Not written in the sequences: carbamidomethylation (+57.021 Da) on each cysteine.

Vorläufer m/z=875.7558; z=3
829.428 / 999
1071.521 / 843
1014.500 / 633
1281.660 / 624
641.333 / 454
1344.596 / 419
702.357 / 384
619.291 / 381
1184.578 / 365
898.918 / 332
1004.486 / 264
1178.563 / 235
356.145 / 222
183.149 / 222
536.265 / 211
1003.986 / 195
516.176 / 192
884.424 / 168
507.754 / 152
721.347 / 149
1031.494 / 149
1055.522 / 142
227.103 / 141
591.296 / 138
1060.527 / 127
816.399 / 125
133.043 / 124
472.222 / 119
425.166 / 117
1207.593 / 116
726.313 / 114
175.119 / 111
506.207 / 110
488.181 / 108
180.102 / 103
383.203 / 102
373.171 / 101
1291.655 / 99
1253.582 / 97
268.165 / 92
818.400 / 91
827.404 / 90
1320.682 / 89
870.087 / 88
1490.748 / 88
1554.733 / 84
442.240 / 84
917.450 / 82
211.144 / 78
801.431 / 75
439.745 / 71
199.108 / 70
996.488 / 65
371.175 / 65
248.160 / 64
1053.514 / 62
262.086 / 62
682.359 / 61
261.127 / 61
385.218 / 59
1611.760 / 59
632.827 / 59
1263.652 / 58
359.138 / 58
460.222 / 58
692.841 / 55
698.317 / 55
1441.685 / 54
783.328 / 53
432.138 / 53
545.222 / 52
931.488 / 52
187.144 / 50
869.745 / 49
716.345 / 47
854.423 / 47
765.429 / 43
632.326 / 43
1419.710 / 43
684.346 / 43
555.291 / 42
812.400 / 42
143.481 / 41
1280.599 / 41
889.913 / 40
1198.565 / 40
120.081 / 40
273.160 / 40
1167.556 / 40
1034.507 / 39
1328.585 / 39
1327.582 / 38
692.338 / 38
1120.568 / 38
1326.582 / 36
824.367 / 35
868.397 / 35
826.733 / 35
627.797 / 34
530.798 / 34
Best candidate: FPNM(ox)IPIPEECPLGPTNPYGHTK
Confidence: probable
Also possible: none found
Modified residues: oxidation on M4
Elemental formula: C118H177N29O35S2
Calculated mass: 2624.2403 Da
Precursor mass error: +2.0 ppm
Cleavages seen: 16 of 22
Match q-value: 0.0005
Stretches of unproven order: P2-M4, P8-E9, P12-L13, P18-Y19, T22-K23
Fragment ions: 120.081: immonium F, 133.043: immonium C(cam), 183.149: IP-CO internal, 199.108: PT internal, 211.144: IP internal, 227.103: PE internal, 248.160: y2, 261.127: M(ox)I internal, 262.086: NM(ox) internal, 268.165: PLG internal, 356.145: PEE internal, 359.138: PNM(ox) internal, 371.175: CPL internal, 385.218: y3, 442.240: y4, 472.222: PNM(ox)I internal, 506.207: b4, 507.754: y9(2+), 516.176: PEEC internal, 536.265: y10(2+), 555.291: b5-CH4SO, 591.296: a5, 619.291: b5, 632.326: y12-H2O(2+), 632.827: y12-H2O(2+)+i, 641.333: y12(2+), 682.359: PNM(ox)IPI internal, 684.346: y6-H2O, 702.357: y6, 716.345: b6, 721.347: y13(2+), 726.313: PIPEEC internal, 765.429: b7-CH4SO, 801.431: a7, 812.400: b7-NH3, 816.399: y7, 826.733: y22(3+), 829.428: b7, 854.423: prec-CH4SO(3+), 869.745: prec-H2O(3+), 870.087: prec-H2O(3+)+i, 889.913: y16-H2O(2+), 898.918: y16(2+), 917.450: y8, 996.488: y9-H2O, 1003.986: y18(2+), 1004.486: y18(2+)+i, 1014.500: y9, 1053.514: y10-H2O, 1055.522: b9, 1060.527: y19(2+), 1071.521: y10, 1120.568: b10-CH4SO, 1263.652: y12-H2O, 1280.599: b11-CH4SO, 1281.660: y12, 1326.582: b11-H2O, 1327.582: b11-NH3, 1328.585: b11-NH3+i, 1344.596: b11, 1441.685: y13, 1554.733: b13, 1611.760: b14

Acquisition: Enzymatic digestion was performed using trypsin. Spectra were acquired on Orbitrap Ascend.